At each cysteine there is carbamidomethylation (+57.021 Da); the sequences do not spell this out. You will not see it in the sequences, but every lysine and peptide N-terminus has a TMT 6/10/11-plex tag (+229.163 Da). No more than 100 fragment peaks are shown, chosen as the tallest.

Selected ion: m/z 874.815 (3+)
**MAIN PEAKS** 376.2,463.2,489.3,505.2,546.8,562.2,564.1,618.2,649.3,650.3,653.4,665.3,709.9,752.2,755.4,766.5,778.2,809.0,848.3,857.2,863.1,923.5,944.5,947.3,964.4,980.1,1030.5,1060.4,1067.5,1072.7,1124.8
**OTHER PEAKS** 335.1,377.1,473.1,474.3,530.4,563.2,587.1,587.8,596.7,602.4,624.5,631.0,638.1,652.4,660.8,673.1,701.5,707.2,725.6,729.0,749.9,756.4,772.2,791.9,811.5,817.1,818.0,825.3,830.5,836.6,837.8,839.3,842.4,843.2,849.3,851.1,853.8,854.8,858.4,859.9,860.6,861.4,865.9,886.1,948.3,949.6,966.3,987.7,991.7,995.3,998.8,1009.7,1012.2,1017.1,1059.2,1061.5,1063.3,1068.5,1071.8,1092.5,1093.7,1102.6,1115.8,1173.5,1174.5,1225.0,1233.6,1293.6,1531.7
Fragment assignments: {"376.2": "y1", "489.3": "y2", "618.2": "y3", "755.4": "y4", "725.6": "y10²⁺", "587.1": "b3", "848.3": "b5", "947.3": "b6", "1060.4": "b7", "1173.5": "b8", "660.8": "b9²⁺", "1067.5": "b16²⁺", "377.1": "y1 isotope", "756.4": "y4 isotope", "849.3": "b5 isotope", "948.3": "b6 isotope", "1061.5": "b7 isotope"}
Proposed sequence: VEENFVILFSDLTMHELK
Confidence: high
Other candidates: nothing close
Modified residues: only the fixed ones
Cleavages seen: 10 of 17
From protein: Transcription elongation factor SPT5 (SUPT5H, O00267)
Residues: 495-512
Residues the ladder does not order: V1-E3, N4-F5, S10-M14

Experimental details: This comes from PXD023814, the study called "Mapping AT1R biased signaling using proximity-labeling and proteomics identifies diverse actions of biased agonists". organism=Homo sapiens. Sample details: material: cells (streptavidin-enriched proximity-labeled proteins); genotype: doxycycline-inducible AT1R-APEX overexpression; extract: biotin-streptavidin enrichment; method: TMT multiplexed labeling, Orbitrap. Proteins were digested with trypsin. Fragmentation = CID. Expect fragment mass errors of up to 0.5 m/z.